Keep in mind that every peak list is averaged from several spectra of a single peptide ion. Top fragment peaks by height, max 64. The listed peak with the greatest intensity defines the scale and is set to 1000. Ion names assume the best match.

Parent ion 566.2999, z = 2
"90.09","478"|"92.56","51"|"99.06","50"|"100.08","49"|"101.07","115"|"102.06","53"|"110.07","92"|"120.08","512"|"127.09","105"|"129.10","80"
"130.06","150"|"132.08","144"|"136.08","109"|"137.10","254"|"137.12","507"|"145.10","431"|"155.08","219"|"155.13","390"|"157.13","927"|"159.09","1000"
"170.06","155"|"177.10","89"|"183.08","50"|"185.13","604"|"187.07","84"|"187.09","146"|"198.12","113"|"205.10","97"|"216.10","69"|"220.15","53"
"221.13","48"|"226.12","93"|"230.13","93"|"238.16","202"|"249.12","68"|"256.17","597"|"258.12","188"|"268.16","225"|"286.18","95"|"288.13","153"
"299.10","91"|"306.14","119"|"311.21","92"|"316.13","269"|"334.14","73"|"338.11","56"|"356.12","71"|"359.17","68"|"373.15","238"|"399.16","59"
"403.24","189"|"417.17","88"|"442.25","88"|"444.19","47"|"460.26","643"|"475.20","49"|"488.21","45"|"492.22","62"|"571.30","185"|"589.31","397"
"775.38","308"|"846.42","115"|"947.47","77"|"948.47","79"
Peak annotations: imm E (102.06) | imm F (120.08) | y1-H2O (137.12) | y1 (155.13) | a2 (157.13) | imm W (159.09) | int GF-CO (177.10) | b2 (185.13) | int EG (187.07) | int GF (205.10) | int FT-CO (221.13) | int AW-CO (230.13) | y2-H2O (238.16) | int FT (249.12) | y2 (256.17) | int AW (258.12) | b3-H2O (268.16) | b3 (286.18) | int WE-CO (288.13) | int GFT (306.14) | int WE (316.13) | int EGF (334.14) | int TAW (359.17) | int WEG (373.15) | y3 (403.24) | y4-H2O (442.25) | int AWEG (444.19) | y4 (460.26) | int TAWE (488.21) | y5-H2O (571.30) | y5 (589.31) | y6 (775.38) | y7 (846.42) | y8 (947.47) | y8 isotope (948.47)
Peptide call: LATAWEGFTK[+8.0142] (99%)
Modifications: a heavy SILAC label on K10
Theoretical neutral mass: 1130.5852 Da

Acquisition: Sampled organism(s): Escherichia coli. Fragmentation by HCD.